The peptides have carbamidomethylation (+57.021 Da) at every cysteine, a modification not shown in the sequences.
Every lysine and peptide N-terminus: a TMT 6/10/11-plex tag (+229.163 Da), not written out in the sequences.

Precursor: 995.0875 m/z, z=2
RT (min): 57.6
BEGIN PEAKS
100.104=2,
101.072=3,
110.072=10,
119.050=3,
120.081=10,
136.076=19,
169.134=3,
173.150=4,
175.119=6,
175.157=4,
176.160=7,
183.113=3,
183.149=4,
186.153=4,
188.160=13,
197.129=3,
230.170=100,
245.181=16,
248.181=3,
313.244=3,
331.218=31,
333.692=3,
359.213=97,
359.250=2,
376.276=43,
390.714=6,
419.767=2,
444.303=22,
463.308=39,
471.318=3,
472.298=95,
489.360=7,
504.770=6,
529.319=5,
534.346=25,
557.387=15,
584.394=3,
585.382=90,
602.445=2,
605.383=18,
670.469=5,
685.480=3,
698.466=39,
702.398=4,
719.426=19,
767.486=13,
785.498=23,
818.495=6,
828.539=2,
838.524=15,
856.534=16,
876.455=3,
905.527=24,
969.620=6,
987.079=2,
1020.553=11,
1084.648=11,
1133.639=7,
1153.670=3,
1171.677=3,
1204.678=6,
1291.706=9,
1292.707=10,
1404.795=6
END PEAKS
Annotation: 376.276 (y1 +K), 463.308 (y2 +S), 534.346 (y3 +A), 605.383 (y4 +A), 719.426 (y5 +N), 818.495 (y6 +V), 905.527 (y7 +S), 1020.553 (y8 +D), 1133.639 (y9 +I), 1204.678 (y10 +A), 1291.706 (y11 +S), 1404.795 (y12 +L), 359.213 (b1 +E), 472.298 (b2 +L), 585.382 (b3 +L), 698.466 (b4 +L), 785.498 (b5 +S), 856.534 (b6 +A), 969.620 (b7 +I), 1084.648 (b8 +D), 1171.677 (b9 +S), 359.250 (y1-17), 702.398 (y5-17), 767.486 (b5-18), 838.524 (b6-18), 1153.670 (b9-18), 331.218 (a1), 444.303 (a2), 557.387 (a3), 670.469 (a4), 828.539 (a6), 230.170 (whole tag), 1292.707 (y11 13C)
Leading candidate: ELLLSAIDSVNAASK
Estimated confidence: 99%
Modified residues: only the fixed ones
Chemical formula: C82[13C]8H155N19[15N]2O28
Calculated monoisotopic mass: 1988.1560 Da
Matched intensity: 83%
Backbone bonds with an ion: 14 of 14
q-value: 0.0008
Protein match: 28S rRNA (cytosine-C(5))-methyltransferase (Nop2, Q922K7)
Residues: 478-492
Order taken from the database: none

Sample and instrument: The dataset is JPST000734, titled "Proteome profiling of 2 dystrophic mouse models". The sample derives from Mus musculus. Experimental condition: strain: C57BL/6 background; material: tibialis anterior muscle; health: mixed: healthy and Duchenne muscular dystrophy models; multiplexed genotypes: wild type, mdx, mdx52 (3 mice each); fraction: IEF fraction 33. Cleavage enzyme: trypsin. The instrument was Q Exactive, and the fragmentation method was HCD.